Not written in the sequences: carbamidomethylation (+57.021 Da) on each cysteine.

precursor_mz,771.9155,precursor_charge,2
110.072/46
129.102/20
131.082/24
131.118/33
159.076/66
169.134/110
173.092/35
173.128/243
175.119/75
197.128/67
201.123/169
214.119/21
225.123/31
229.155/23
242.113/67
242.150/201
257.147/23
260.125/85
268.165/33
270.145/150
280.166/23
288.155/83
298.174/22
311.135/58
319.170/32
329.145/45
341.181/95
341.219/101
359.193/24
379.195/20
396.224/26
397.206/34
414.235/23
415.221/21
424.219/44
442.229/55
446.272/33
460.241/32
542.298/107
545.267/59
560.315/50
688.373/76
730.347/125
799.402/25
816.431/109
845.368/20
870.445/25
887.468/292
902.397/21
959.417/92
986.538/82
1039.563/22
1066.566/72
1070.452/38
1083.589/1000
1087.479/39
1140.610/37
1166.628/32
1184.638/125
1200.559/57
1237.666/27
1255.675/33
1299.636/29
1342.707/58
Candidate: SLSATPVAQQNGTLR, 0.99
PTMs: none; Error: +0.2 ppm; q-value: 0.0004; Measured neutral mass: 1541.816 Da; Residues whose order the peaks leave open: S1-L2, G12-L14
Ions assigned:
m/z 175.119: y1 +R
m/z 446.272: y4 +GTL
m/z 560.315: y5 +N
m/z 688.373: y6 +Q
m/z 816.431: y7 +Q
m/z 887.468: y8 +A
m/z 986.538: y9 +V
m/z 1083.589: y10 +P
m/z 542.298: y10++
m/z 1184.638: y11 +T
m/z 1255.675: y12 +A
m/z 1342.707: y13 +S
m/z 201.123: b2 +SL
m/z 288.155: b3 +S
m/z 359.193: b4 +A
m/z 460.241: b5 +T
m/z 799.402: y7-NH3
m/z 870.445: y8-NH3
m/z 1066.566: y10-NH3
m/z 1166.628: y11-H2O
m/z 1237.666: y12-H2O
m/z 270.145: b3-H2O
m/z 341.181: b4-H2O
m/z 442.229: b5-H2O
m/z 173.128: a2
m/z 131.082: internal SA-CO
m/z 159.076: internal SA
m/z 169.134: internal PV-CO
m/z 173.092: internal AT
m/z 197.128: internal PV
m/z 242.113: internal SAT-H2O
m/z 260.125: internal SAT
m/z 268.165: internal PVA
m/z 280.166: internal TPV-H2O
m/z 298.174: internal TPV
m/z 396.224: internal PVAQ

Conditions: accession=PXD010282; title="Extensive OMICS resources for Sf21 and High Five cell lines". Species in the dataset: Spodoptera frugiperda and Trichoplusia ni. Conditions of this sample: strain: Sf21; material: cells; extract: tryptic peptides, high pH reversed-phase prefractionated; method: MaxQuant Andromeda peak list, HCD FTMS. Proteolytic enzyme: trypsin. Processing: isotope clusters collapsed and converted to charge 1; other peaks left as measured.